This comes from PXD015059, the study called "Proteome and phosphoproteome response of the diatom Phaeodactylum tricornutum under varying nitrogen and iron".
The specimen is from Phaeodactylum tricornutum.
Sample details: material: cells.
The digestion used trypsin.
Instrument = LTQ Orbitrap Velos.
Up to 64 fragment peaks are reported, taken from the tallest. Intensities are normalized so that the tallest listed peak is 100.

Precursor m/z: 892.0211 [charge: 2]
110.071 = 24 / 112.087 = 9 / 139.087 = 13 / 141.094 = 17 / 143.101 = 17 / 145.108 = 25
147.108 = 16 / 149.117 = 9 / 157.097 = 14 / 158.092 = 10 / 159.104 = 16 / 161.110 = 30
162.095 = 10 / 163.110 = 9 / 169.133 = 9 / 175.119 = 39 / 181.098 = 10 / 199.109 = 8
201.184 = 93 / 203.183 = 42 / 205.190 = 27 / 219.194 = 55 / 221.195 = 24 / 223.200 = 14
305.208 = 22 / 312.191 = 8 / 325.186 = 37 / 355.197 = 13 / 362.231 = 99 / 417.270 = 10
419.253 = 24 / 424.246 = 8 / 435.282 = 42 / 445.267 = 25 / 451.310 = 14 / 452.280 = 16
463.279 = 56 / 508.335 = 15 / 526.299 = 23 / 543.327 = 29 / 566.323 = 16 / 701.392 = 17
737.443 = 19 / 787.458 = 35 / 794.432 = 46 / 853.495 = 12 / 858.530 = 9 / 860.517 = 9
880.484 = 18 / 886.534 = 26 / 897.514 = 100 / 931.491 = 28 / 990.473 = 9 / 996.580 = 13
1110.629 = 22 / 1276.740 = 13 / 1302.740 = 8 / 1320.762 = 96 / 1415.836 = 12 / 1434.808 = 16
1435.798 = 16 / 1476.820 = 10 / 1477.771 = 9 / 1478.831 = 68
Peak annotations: 175.119 y(1) +R, 543.327 y(5), 701.392 y(7) +GT, 897.514 y(9) +PV, 996.580 y(10) +V, 1110.629 y(11) +N, 1320.762 y(13) +PI, 362.231 b(1) +(itraq8)-G, 463.279 b(2) +T, 787.458 b(5) +PIN, 886.534 b(6) +V, 158.092 y(1)-17, 526.299 y(5)-17, 880.484 y(9)-17, 1302.740 y(13)-18, 445.267 b(2)-18, 435.282 a(2), 858.530 a(6), 157.097 internal-VG, 181.098 internal-TP-18, 199.109 internal-TP, 312.191 internal-TPI, 325.186 internal-PIN, 355.197 internal-PVGT, 112.087 imm R-17
Hits:
- (itraq8)-GTPINVPVGTPTLGR, almost certain
Modifications: an iTRAQ 8-plex tag on the N-terminus
Elemental formula: C72[13C]7H135N22[15N]O23
Monoisotopic mass: 1782.0306 Da
Error: -1.7 ppm
Taxon: Phaeodactylum tricornutum
Precursor neutral mass: 1782.028 Da